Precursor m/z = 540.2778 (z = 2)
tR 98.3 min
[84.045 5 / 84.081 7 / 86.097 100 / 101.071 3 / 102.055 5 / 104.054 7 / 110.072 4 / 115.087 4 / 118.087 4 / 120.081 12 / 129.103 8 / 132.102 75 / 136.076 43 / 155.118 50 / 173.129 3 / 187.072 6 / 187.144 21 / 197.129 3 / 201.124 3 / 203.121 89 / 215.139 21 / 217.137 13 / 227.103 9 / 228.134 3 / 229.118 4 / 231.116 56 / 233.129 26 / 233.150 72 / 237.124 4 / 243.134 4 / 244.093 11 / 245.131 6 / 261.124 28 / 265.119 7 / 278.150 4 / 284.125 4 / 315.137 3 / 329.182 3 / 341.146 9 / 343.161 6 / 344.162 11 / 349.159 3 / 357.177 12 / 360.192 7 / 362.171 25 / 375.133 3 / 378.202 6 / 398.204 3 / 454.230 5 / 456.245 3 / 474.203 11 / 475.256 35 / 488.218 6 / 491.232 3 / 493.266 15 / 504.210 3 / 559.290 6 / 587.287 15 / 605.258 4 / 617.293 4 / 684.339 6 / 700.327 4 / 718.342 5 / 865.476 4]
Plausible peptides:
1. VMIGGEPYTL [99%]
Mods: none
Precursor error: +3.9 ppm
Matched intensity: 78%
Bonds covered: 5 of 9
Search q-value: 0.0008
Protein: Cell division control protein 42 homolog (CDC42, P60953)
Residues: 44-53
Protein's organism: Homo sapiens
Precursor neutral mass: 1078.541 Da
Order not fixed by the main ion series: V1-M2, I3-E6
Assignments:
[84.045 5 <immonium E-18> / 84.081 7 <?> / 86.097 100 <immonium L/I> / 101.071 3 <?> / 102.055 5 <immonium E> / 104.054 7 <immonium M> / 110.072 4 <?> / 115.087 4 <?> / 118.087 4 <?> / 120.081 12 <?> / 129.103 8 <?> / 132.102 75 <y1> / 136.076 43 <immonium Y> / 155.118 50 <?> / 173.129 3 <?> / 187.072 6 <int. GE> / 187.144 21 <?> / 197.129 3 <?> / 201.124 3 <?> / 203.121 89 <a2> / 215.139 21 <y2-18> / 217.137 13 <int. MI-28> / 227.103 9 <int. EP> / 228.134 3 <int. IGG> / 229.118 4 <?> / 231.116 56 <b2> / 233.129 26 <int. PY-28> / 233.150 72 <y2> / 237.124 4 <int. YT-28> / 243.134 4 <?> / 244.093 11 <int. GGE> / 245.131 6 <int. MI> / 261.124 28 <int. PY> / 265.119 7 <int. YT> / 278.150 4 <?> / 284.125 4 <int. GEP> / 315.137 3 <?> / 329.182 3 <?> / 341.146 9 <int. GGEP> / 343.161 6 <?> / 344.162 11 <int. PYT-18> / 349.159 3 <?> / 357.177 12 <int. IGGE> / 360.192 7 <?> / 362.171 25 <int. PYT> / 375.133 3 <?> / 378.202 6 <y3-18> / 398.204 3 <?> / 454.230 5 <?> / 456.245 3 <?> / 474.203 11 <?> / 475.256 35 <y4-18> / 488.218 6 <?> / 491.232 3 <?> / 493.266 15 <y4> / 504.210 3 <?> / 559.290 6 <a6> / 587.287 15 <b6> / 605.258 4 <?> / 617.293 4 <?> / 684.339 6 <b7> / 700.327 4 <?> / 718.342 5 <y7-18> / 865.476 4 <?>]

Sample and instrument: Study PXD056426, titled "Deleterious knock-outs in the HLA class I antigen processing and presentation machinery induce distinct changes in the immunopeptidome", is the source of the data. In terms of species, the sample is from Homo sapiens. The sample: strain: HAP1; material: cultured cells; extract: HLA class I immunopeptides (W6/32 immunoprecipitation). The peptides were not produced by a protease digestion step. The peptide ions were fragmented by HCD; the mass spectrometer was Q Exactive HF.